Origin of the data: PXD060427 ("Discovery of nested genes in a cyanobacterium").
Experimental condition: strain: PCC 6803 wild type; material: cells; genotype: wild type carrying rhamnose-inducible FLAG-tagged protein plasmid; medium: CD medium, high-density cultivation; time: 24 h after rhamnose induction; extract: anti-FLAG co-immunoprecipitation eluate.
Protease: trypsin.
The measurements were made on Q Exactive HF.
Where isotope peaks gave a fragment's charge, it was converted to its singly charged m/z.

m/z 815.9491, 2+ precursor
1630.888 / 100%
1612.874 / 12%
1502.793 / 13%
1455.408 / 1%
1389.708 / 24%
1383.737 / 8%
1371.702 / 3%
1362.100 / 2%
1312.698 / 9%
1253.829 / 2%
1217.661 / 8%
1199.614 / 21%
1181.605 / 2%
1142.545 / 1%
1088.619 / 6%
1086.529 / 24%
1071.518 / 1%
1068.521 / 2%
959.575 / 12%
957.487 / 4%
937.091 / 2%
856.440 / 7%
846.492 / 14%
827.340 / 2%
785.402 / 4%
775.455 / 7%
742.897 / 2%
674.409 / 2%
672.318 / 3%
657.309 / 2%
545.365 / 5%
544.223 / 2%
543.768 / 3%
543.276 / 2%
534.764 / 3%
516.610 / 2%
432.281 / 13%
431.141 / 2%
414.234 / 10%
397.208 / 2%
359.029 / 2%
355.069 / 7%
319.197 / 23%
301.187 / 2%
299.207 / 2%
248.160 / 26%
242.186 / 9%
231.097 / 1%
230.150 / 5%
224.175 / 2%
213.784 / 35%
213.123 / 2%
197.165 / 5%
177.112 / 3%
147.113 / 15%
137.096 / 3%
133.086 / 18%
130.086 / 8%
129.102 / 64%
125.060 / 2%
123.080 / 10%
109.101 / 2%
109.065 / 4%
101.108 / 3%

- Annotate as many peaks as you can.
  101.108	a1
129.102	y1-H2O
130.086	y1-NH3
147.113	y1
224.175	b2-H2O
230.150	y2-H2O
231.097	internal-TE
242.186	b2
248.160	y2
299.207	b3
301.187	y3-H2O
319.197	y3
397.208	b4-NH3
414.234	b4
431.141	internal-GDEE
432.281	y4
534.764	b10-H2O 2+
543.276	b5
543.768	b10 2+
545.365	y5
672.318	b6
674.409	y6
742.897	b14 2+
775.455	y7
785.402	b7
846.492	y8
856.440	b8
957.487	b9
959.575	y9
1068.521	b10-H2O
1086.529	b10
1088.619	y10
1181.605	b11-H2O
1199.614	b11
1217.661	y11
1312.698	b12
1371.702	y13-H2O
1383.737	b13
1389.708	y13
1502.793	y14
1630.888	prec

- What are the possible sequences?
  KLGDEELATEILATK (confidence 99%)